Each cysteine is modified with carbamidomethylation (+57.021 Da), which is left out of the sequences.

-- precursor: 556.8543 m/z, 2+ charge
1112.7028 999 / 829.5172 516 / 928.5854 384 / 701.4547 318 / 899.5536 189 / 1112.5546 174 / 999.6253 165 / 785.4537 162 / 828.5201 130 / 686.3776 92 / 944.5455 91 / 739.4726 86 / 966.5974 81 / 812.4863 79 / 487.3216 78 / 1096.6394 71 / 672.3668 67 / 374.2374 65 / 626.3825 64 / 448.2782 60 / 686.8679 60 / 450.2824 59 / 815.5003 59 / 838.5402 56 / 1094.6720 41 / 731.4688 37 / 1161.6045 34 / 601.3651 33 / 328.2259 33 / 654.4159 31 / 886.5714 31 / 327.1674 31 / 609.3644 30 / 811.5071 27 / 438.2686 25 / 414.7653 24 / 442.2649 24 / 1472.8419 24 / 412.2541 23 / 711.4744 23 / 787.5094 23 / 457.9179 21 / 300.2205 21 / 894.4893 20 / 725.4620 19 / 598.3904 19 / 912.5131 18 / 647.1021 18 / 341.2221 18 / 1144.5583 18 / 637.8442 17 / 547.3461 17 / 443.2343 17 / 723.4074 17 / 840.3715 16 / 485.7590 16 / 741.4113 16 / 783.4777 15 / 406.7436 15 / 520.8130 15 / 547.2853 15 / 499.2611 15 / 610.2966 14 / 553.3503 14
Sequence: LAVQK[+86.0368]LVQK (confidence 0.90)
Mods: hydroxyisobutyrylation on K5
Theoretical neutral mass: 1111.6965 Da
From protein: Vacuole membrane protein 1 (Vmp1, Q99KU0)
Organism: Mus musculus
Observed mass: 1111.694 Da
Ions assigned: 374.2374 y3; 487.3216 y4; 701.4547 y5; 829.5172 y6; 928.5854 y7; 999.6253 y8; 412.2541 b4; 626.3825 b5; 739.4726 b6; 838.5402 b7; 966.5974 b8; 812.4863 y6-NH3; 406.7436 y6-NH3++; 609.3644 b5-NH3; 598.3904 a5; 711.4744 a6; 1112.7028 precursor; 442.2649 int(VQK[+86.0368])

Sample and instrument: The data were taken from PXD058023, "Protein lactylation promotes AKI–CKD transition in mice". Taxon: Mus musculus. Enzyme: trypsin. Acquisition was done on timsTOF Pro. Fragment peaks have been charge-reduced to 1+ wherever their charge could be determined.